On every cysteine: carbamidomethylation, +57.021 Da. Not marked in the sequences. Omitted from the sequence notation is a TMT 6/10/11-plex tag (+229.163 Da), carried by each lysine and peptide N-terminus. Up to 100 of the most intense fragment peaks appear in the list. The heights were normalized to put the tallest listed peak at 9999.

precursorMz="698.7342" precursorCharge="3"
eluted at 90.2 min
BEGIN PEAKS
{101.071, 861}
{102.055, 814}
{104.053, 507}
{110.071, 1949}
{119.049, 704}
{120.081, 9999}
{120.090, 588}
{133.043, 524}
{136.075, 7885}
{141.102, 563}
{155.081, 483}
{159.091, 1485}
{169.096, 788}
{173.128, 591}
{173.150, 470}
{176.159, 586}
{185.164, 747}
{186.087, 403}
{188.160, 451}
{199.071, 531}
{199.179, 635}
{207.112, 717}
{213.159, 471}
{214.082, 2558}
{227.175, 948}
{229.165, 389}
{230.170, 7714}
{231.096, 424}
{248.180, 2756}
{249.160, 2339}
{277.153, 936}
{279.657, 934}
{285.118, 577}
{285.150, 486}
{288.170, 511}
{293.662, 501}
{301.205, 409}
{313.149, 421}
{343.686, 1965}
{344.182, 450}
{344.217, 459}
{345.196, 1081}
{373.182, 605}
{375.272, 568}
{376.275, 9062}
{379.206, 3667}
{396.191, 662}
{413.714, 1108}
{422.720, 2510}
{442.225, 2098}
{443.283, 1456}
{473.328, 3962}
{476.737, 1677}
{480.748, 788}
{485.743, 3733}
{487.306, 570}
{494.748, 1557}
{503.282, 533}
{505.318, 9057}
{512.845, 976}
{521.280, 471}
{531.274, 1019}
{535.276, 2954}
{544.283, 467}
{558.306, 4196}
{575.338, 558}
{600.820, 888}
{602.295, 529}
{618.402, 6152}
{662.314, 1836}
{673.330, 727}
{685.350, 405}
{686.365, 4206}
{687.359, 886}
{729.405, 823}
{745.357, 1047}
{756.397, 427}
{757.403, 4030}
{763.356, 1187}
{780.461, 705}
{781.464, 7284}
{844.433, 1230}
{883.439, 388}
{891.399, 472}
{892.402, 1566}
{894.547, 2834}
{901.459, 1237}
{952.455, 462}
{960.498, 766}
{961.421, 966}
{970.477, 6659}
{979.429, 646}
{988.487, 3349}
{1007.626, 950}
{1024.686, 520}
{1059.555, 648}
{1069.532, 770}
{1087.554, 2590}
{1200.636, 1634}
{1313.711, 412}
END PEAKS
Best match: NVDQASGSVLLYLEK, 99%
Modifications: only the fixed ones; Precursor error: +1.6 ppm; Intensity explained: 54%; Protein match: Adiponectin (ADIPOQ, Q3Y5Z3); Position in protein: 188-202; Precursor neutral mass: 2093.181 Da; Order not fixed by the main ion series: N1-V2
Assignments:
ion	m/z
immonium Q	101.071
immonium E	102.055
immonium Y	136.075
internal VL-CO	185.164
internal LL-CO	199.179
internal VL	213.159
internal LL	227.175
whole tag	230.170
internal LY-CO	249.160
internal LY	277.153
y1	376.275
b2	443.283
y2-H2O	487.306
y2	505.318
b3	558.306
y3	618.402
b4	686.365
a5	729.405
b5	757.403
y4	781.464
b6	844.433
b7-H2O	883.439
y5	894.547
b7	901.459
a8	960.498
b8-H2O	970.477
b8	988.487
y6	1007.626
a9	1059.555
b9	1087.554
b10	1200.636
b11	1313.711

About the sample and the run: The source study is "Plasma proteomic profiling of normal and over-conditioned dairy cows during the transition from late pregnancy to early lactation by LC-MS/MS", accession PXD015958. The sample comes from Bos taurus. The study asks how the plasma proteome of dairy cows changes during the transition from late pregnancy to early lactation, and whether it differs between over-conditioned (high body condition score) and normal cows. Plasma from 5 cows per group at days -49, +7 and +21 relative to calving was measured by TMT 10plex quantitative proteomics, with a pooled internal standard in each plex. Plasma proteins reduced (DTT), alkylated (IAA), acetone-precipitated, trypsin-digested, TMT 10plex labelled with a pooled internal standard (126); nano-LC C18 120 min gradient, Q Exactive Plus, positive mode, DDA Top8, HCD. Conditions of this sample: strain: Holstein; material: blood plasma. Proteins were proteolysed with trypsin. The instrument in this experiment was Q Exactive Plus.